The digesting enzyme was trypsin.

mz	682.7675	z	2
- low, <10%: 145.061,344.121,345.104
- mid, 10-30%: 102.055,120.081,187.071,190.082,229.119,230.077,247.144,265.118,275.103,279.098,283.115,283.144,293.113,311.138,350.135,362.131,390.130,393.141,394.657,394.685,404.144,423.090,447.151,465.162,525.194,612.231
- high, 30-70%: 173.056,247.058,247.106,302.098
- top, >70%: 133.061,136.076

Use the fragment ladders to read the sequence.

At charge 2+, a precursor m/z of 682.7675 gives a neutral mass of 1363.520 Da.

y fragments, read from the C-terminus, starting with one water and one proton (19.018):
y1 133.061: +114.043 = N
y2 190.082: +57.021 = G
y3 247.106: +57.024 = G
y4 362.131: +115.025 = D
y5 525.194: +163.063 = Y
Delta (MH+ - last y): 839.33 = unidentified residues

The b series goes from the N-terminus, and its starting value is a proton (1.007):
b2 173.056: +172.049 = a gap consistent with D + G
b3 302.098: +129.042 = E
b4 465.162: +163.064 = Y
b5 612.231: +147.069 = F

Joining the ladders at b 612.231 and y 525.194: 228.11 = a gap consistent with D + L/I, or E + V, or M + P

Partial sequence: [gap 172.049]EYF[gap 228.11]YDGGN.

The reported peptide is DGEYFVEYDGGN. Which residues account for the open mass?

172.049 = DG (calculated 172.048)
228.11 = VE (calculated 228.111)
Calculated mass 1363.520 Da; observed 1363.520 Da.

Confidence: 99%
Identified fragments: 133.06 y1, 136.08 immonium Y, 302.10 b3, 173.06 b2, 247.11 y3, 102.06 immonium E, 283.14 internal-YF-CO, 120.08 immonium F, 465.16 b4, 311.14 internal-YF, 190.08 y2, 230.08 y3-NH3, 275.10 internal-EY-H2O, 362.13 y4, 447.15 b4-H2O, 612.23 b5, 350.14 internal-GEY, 525.19 y5, 293.11 internal-EY, 393.14 internal-YDGG, 279.10 internal-YD, 247.14 internal-FV, 265.12 internal-EY-CO, 187.07 internal-GE, 229.12 internal-VE, 344.12 y4-H2O, 345.10 y4-NH3, 145.06 a2